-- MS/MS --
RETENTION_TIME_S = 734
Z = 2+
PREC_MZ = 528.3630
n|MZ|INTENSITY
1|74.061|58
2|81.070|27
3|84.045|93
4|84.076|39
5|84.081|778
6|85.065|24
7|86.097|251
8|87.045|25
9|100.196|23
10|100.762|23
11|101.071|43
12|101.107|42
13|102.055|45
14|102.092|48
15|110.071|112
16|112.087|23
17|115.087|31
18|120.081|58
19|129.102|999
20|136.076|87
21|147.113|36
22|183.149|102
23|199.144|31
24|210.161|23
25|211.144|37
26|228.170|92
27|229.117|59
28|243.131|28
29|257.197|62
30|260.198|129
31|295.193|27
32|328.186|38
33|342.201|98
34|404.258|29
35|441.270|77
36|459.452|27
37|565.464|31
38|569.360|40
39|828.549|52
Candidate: KVLLDVKLK
Confidence: medium
Alternative assignments: KVVEIVKKL (very low)
Another sequence also explains some of the peaks.
Observed mass: 1054.711 Da
Fragment annotation for the first candidate:
- y1-H2O, 129.102
- K-NH3 immonium, 84.081
- L/I immonium, 86.097
- y2, 260.198
- b2, 228.170
- y7, 828.549
- a1, 101.107
- b5, 569.360
- b2-NH3, 211.144
- y1, 147.113
- b2-H2O, 210.161

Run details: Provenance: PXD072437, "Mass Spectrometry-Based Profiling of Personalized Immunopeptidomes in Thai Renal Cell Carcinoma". The sample was sourced from Homo sapiens. Sample conditions: material: kidney tumour tissue; clinical group: renal cell carcinoma; extract: HLA class I immunopeptides (W6/32 immunoprecipitation); fraction: 2. Keep in mind that nobody digested this sample with a protease before measuring it. The mass spectrometer used for acquisition was Q Exactive HF.